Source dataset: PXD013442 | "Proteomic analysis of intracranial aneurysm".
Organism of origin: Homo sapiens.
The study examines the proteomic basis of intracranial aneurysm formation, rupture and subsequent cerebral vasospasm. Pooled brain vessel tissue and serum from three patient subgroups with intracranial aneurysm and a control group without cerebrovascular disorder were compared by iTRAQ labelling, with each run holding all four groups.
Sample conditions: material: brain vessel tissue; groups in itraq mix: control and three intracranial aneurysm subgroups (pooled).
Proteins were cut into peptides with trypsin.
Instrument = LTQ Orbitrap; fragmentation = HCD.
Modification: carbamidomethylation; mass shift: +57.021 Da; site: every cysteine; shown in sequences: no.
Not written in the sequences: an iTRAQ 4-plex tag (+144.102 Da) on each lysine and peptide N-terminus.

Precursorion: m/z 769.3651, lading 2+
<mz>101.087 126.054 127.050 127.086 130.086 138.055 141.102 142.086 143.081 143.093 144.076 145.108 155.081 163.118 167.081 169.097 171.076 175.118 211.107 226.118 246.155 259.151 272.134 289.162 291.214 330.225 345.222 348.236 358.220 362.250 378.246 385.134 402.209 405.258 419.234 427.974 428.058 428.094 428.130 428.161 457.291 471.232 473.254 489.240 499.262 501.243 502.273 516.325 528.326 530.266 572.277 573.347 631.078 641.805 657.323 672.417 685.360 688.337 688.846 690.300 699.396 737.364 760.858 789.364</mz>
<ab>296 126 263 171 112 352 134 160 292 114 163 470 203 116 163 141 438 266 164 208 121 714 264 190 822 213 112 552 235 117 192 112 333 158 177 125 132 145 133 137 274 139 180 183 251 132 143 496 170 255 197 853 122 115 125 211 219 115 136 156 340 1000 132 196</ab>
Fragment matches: tag ion 145.108; y1 175.118; a1 246.155; y2-NH3 272.134; y2 289.162; b2 402.209; y4-H2O 471.232; y4 489.240; a3 502.273; b3 530.266; y5-CH4SO 572.277; y6-CH4SO 685.360; b4 690.300; parent-CH4SO++ 737.364; parent-NH3++ 760.858; b5 789.364
Peptide matches:
1. EQQCVIM[+15.9949]AENR | 0.99
PTMs: oxidation on M7
Error: +0.6 ppm
Matched intensity: 28%
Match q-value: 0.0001
Observed mass: 1536.716 Da
Order not fixed by the main ion series: E1-Q2, I6-M7, A8-E9